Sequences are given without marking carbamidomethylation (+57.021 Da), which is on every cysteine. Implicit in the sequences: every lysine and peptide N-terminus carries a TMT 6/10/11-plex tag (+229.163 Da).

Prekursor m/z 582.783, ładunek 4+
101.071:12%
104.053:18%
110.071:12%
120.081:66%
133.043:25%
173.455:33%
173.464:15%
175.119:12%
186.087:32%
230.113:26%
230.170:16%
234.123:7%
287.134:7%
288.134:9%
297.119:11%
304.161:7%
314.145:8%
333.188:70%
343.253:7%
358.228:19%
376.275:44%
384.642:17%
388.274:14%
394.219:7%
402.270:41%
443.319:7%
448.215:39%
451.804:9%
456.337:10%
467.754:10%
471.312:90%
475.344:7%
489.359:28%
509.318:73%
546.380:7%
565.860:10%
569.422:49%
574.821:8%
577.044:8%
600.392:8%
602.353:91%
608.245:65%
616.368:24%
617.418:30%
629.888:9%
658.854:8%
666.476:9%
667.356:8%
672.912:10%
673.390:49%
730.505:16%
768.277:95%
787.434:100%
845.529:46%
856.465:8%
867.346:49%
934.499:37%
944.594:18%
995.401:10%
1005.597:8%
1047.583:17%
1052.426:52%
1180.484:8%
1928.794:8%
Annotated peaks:
175.119  y1
333.188  y3
448.215  y4
608.245  y5
768.277  y6
384.642  y6^2+
867.346  y7
995.401  y8
1052.426  y9
1180.484  y10
358.228  b2
471.312  b3
602.353  b4
673.390  b5
787.434  b6
934.499  b7
1047.583  b8
443.319  a3
186.087  internal AN
230.113  internal TQ
287.134  internal TQG
314.145  internal QGQ
101.071  imm(Q)
104.053  imm(M)
120.081  imm(F)
133.043  imm(C(cam))
230.170  intact tag
Candidate: GALMANFLTQGQVCCN[+0.9840]GTR
How sure: very strong, 99%
Modifications: deamidation on N16
Explained intensity: 62%
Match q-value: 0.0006
Measured neutral mass: 2327.103 Da
Order not shown by the fragments: G1-A2, G17-T18

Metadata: Organism: Homo sapiens. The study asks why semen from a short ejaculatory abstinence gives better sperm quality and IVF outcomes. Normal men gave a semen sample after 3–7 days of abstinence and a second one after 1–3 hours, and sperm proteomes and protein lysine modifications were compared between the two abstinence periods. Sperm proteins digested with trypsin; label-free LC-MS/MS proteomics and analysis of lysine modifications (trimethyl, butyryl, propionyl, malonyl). Sample conditions: material: sperm from semen; clinical group: normal. The peptides come from proteins digested with trypsin. Run on Orbitrap Fusion, fragmented with HCD.